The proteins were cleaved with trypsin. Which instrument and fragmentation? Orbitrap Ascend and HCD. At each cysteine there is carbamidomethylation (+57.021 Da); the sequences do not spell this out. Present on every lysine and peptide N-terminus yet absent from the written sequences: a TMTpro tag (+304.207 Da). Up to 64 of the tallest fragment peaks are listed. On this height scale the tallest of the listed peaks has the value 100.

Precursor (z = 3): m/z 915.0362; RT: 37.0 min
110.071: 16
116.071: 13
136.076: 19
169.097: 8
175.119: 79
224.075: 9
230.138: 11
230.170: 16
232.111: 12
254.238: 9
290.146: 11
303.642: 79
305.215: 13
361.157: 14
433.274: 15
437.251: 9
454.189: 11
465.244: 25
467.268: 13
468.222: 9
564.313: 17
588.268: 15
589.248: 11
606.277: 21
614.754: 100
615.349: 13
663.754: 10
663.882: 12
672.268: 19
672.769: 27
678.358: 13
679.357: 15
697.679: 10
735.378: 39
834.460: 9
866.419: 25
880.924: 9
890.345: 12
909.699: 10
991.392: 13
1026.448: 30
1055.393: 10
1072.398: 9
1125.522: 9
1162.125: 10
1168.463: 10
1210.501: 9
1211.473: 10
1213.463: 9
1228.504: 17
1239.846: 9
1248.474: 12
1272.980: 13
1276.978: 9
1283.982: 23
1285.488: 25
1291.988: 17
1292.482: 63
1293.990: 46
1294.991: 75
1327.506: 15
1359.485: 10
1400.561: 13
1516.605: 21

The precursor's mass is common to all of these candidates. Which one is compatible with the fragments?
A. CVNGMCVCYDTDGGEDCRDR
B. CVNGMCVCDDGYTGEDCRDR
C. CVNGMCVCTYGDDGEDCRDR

Answer: B, CVNGMCVCDDGYTGEDCRDR.

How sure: 99%
Ion assignments:
ion	m/z
y1	175.119
y2	290.146
y4	606.277
y4^2+	303.642
y5^2+	361.157
y7^2+	454.189
y10	1228.504
y10^2+	614.754
y11^2+	672.268
b1	465.244
b2	564.313
b3	678.358
b4	735.378
b5	866.419
b6	1026.448
b7	1125.522
y4-18	588.268
y4-17	589.248
y7-17	890.345
y8-17	991.392
y10-18	1210.501
y10-17	1211.473
y11-17^2+	663.754
a1	437.251
imm. Y	136.076
intact tag	305.215
y11^2+ isotope	672.769